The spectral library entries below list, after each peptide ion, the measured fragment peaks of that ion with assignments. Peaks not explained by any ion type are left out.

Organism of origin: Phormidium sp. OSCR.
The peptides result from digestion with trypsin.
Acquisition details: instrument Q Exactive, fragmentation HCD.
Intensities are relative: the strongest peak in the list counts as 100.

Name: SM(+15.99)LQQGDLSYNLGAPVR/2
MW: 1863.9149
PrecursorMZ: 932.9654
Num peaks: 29
136.075 6 imm Y
175.119 23 y1
235.075 100 b2
242.150 19 internal LQ
257.124 4 internal QQ
284.160 14 b3-CH4SO
348.159 44 b3
354.214 7 y3-NH3
370.208 10 internal LQQ
371.240 80 y3
412.217 11 b4-CH4SO
442.277 18 y4
476.217 21 b4
499.298 49 y5
540.277 9 b5-CH4SO
604.275 9 b5
612.381 14 y6
726.425 25 y7
889.496 23 y8
976.521 56 y9
1089.603 40 y10
1204.631 20 y11
1261.652 88 y12
1371.692 8 y13-H2O
1372.679 24 y13-NH3
1389.714 63 y13
1500.735 15 y14-NH3
1517.771 13 y14
1630.856 10 y15
Probability: 99%